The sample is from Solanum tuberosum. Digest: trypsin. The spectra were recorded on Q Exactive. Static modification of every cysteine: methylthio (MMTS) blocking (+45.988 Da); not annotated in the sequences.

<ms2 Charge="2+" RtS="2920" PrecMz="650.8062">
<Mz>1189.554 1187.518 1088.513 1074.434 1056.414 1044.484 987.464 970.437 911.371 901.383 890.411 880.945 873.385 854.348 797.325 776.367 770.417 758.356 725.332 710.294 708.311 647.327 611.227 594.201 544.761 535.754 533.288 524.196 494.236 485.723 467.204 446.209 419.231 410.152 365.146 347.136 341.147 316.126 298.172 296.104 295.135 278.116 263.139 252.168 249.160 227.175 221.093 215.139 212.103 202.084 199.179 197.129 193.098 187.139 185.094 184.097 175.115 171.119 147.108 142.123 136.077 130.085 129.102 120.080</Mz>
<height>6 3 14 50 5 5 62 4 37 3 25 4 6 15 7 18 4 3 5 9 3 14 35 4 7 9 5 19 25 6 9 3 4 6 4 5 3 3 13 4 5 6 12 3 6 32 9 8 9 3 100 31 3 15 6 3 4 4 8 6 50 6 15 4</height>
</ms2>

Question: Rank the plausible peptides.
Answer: {"IIYGGSVSGGNCK": "99%"}

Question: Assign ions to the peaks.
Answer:
410.152 y3
524.196 y5
611.227 y6
710.294 y7
797.325 y8
854.348 y9
911.371 y10
1074.434 y11
1187.518 y12
227.175 b2
129.102 y1-H2O
130.085 y1-NH3
594.201 y6-NH3
347.136 y7-NH3(2+)
1056.414 y11-H2O
199.179 a2
193.098 int YG-CO
221.093 int YG
278.116 int YGG
316.126 int SGGN
365.146 int YGGS
136.077 immonium Y

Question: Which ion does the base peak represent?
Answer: The peak at m/z 199.179 is assigned to a2, which represents the first 2 residues (II), charge 1+, minus CO.

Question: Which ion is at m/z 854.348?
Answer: The peak at m/z 854.348 is y9: the last 9 residues (GSVSGGNCK), charge 1+.